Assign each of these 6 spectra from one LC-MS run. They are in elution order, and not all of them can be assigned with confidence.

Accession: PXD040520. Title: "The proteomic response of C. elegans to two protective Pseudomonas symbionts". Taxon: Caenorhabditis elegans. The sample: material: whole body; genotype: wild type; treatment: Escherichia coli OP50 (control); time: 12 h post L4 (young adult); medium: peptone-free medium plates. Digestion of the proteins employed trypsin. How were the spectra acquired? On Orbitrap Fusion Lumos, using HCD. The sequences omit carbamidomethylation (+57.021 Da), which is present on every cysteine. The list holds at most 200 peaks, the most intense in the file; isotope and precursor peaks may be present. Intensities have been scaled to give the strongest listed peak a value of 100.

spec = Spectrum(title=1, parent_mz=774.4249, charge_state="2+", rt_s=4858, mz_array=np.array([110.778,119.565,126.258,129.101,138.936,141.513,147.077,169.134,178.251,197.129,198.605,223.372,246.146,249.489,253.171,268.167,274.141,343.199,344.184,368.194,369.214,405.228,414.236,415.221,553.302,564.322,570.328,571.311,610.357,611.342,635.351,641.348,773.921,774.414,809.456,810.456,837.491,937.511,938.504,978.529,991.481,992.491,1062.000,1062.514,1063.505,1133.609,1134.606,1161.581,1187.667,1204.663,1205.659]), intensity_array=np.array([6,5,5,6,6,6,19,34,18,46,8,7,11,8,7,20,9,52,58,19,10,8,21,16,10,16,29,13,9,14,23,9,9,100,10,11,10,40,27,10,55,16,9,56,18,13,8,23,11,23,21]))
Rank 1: KDVQVPAAQPVAPVQ[+0.9840] (tentative, 60%)
Observed mass: 1546.835 Da
Peak assignments:
internal-VPA: 268.167
b3: 343.199
y3: 344.184
internal-PAAQ: 368.194
b8^2: 405.228
y4: 415.221
b5-NH3: 553.302
b5: 570.328
y6: 611.342
b8: 809.456
b9: 937.511
y10: 978.529
b12-NH3: 1187.667
b12: 1204.663
b12 13C: 1205.659

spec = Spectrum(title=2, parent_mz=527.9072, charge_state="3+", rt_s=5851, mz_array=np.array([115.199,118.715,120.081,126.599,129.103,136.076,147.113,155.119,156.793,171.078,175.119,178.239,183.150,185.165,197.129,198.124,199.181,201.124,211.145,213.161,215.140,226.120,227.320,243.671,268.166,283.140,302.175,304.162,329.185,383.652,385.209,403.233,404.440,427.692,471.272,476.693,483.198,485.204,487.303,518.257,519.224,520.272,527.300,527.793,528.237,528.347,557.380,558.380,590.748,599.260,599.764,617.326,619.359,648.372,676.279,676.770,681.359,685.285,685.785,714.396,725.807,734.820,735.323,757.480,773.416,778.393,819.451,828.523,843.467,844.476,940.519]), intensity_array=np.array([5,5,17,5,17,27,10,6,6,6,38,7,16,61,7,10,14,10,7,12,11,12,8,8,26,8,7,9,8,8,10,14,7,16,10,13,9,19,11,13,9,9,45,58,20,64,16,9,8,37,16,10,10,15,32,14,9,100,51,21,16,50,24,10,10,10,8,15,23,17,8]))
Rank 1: LVGDLDDAQVDVER with a calcium ion in place of two protons (+37.947 Da) (unlocalised) (good, 90%)
Observed mass: 1580.700 Da
Peak assignments:
y1: 175.119
a2: 185.165
b2: 213.161
y2: 304.162
b4: 385.209
y3: 403.233
y8-NH3^2: 476.693
y8^2: 485.204
y4: 518.257
y10-NH3^2: 590.748
y10^2: 599.260
y10^2 13C: 599.764
y5: 617.326
y12-H2O^2: 676.279
y12-NH3^2: 676.770
y12^2: 685.285
y12^2 13C: 685.785
y13-H2O^2: 725.807
y13^2: 734.820
y13^2 13C: 735.323

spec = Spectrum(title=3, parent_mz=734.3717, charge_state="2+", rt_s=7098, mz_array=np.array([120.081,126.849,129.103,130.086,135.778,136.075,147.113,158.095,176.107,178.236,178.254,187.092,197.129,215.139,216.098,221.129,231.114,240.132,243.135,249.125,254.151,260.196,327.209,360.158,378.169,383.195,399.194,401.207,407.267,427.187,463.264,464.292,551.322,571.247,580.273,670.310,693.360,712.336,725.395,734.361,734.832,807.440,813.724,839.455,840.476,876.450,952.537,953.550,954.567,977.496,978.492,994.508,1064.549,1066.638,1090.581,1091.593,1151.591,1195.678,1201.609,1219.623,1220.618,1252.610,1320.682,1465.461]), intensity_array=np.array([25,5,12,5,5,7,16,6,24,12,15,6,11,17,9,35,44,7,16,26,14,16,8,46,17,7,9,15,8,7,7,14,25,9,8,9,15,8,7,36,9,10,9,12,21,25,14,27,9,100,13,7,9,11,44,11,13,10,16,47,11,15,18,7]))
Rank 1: FTEITN[-17.0265]EVSGFIK (fair, 70%)
Observed mass: 1466.729 Da
Peak assignments:
imm. F: 120.081
y1-H2O: 129.103
y1-NH3: 130.086
y1: 147.113
internal-IT-H2O: 197.129
internal-IT: 215.139
a2: 221.129
b2-H2O: 231.114
internal-EI: 243.135
b2: 249.125
y2: 260.196
b3-H2O: 360.158
b3: 378.169
y3: 407.267
internal-TN[-17.0265]EV: 427.187
y4: 464.292
y5: 551.322
y8: 876.450
y9: 977.496
y9 13C: 978.492
y10: 1090.581
y10 13C: 1091.593
y11-H2O: 1201.609
y11: 1219.623
y11 13C: 1220.618
y12: 1320.682

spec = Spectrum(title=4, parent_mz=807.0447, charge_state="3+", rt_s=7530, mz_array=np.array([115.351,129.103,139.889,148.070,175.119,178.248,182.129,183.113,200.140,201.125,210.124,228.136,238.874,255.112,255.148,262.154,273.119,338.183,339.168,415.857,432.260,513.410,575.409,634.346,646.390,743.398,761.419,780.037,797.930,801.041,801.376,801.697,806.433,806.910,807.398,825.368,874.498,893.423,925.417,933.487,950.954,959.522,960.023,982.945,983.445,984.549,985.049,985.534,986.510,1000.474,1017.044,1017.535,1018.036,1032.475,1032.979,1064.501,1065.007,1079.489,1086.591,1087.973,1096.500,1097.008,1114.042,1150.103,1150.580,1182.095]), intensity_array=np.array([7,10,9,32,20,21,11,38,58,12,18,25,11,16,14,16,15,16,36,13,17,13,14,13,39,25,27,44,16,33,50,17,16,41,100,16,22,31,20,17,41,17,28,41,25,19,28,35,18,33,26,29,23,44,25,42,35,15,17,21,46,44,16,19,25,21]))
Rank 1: QVQVDTVFAQDEM[+15.9949]IDTIGVTR plus a potassium ion in place of a proton (+37.956 Da), site not determined (good, 90%)
Observed mass: 2418.112 Da
Peak assignments:
y1: 175.119
internal-TV-H2O: 183.113
a2: 200.140
internal-TV: 201.125
b2-H2O: 210.124
b2: 228.136
b3-H2O: 338.183
b3-NH3: 339.168
y4: 432.260
y6: 646.390
y7-H2O: 743.398
y7: 761.419
precursor-H2O^3: 801.041
precursor-H2O^3 13C: 801.376
y14^2: 825.368
y8: 874.498
y16-CH4SO^2: 893.423
y16^2: 925.417
y17^2: 982.945
y17^2 13C: 983.445
y18-CH4SO^2: 1000.474
y18^2: 1032.475
y18^2 13C: 1032.979
y19-CH4SO^2: 1064.501
y19-CH4SO^2 13C: 1065.007
y19-NH3^2: 1087.973
y19^2: 1096.500
y19^2 13C: 1097.008
y10: 1150.580

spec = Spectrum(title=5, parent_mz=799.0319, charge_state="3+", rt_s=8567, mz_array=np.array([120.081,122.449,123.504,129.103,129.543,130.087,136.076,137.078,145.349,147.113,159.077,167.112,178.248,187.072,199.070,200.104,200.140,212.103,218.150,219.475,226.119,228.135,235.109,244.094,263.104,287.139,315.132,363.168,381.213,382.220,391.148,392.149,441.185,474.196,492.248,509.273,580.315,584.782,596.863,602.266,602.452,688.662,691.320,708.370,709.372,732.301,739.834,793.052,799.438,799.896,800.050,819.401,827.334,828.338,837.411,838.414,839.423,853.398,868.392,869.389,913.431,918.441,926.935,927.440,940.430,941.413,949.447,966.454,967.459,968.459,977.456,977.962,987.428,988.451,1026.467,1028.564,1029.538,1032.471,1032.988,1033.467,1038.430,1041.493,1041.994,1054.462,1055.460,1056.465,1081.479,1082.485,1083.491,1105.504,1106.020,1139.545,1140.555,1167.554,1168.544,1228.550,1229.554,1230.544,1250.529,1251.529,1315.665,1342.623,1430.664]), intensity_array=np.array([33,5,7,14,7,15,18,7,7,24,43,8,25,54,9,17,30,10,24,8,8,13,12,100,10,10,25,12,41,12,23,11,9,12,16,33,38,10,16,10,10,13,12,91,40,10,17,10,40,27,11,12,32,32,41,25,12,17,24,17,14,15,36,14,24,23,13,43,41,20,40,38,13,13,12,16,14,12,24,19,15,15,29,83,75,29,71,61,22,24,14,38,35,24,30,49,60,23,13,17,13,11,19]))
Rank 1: no confident match
Observed mass: 2394.074 Da

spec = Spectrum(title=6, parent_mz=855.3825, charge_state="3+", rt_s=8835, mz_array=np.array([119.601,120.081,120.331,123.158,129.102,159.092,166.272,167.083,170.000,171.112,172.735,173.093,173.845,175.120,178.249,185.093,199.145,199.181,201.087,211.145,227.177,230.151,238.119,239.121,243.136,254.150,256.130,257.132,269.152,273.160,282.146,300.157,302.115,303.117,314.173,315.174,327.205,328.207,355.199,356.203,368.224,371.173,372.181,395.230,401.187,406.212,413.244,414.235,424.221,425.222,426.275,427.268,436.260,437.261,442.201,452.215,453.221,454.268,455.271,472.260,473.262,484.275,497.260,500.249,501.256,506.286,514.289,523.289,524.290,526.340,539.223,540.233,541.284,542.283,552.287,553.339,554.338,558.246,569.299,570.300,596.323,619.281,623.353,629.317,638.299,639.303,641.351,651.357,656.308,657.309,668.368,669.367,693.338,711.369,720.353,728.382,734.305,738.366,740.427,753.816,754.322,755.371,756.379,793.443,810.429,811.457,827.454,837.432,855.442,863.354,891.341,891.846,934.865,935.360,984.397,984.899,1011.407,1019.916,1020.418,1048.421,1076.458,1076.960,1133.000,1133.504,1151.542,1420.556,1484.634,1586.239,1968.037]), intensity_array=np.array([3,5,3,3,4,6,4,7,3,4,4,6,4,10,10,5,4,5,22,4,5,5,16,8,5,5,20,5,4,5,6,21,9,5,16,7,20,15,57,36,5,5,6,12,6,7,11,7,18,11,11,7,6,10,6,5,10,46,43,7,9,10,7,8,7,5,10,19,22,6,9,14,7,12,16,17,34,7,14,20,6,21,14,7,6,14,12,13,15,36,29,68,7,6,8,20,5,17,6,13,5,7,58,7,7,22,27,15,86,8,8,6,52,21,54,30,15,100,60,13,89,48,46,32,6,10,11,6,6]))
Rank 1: EAVLLAVSCDAFAFGQEDTNNDR plus a sodium ion in place of a proton (+21.982 Da), site not determined (good, 90%)
Observed mass: 2563.126 Da
Peak assignments:
imm. F: 120.081
a2: 173.093
y1: 175.120
b2: 201.087
b3-H2O: 282.146
b3: 300.157
b4-H2O: 395.230
b4: 413.244
y5: 619.281
y6: 734.305
y7: 863.354
y15^2: 891.341
y15^2 13C: 891.846
y16^2: 934.865
y16^2 13C: 935.360
y17^2: 984.397
y17^2 13C: 984.899
y18-NH3^2: 1011.407
y18^2: 1019.916
y18^2 13C: 1020.418
y9: 1048.421
y19^2: 1076.458
y19^2 13C: 1076.960
y20^2: 1133.000
y20^2 13C: 1133.504
b11: 1151.542
y13: 1484.634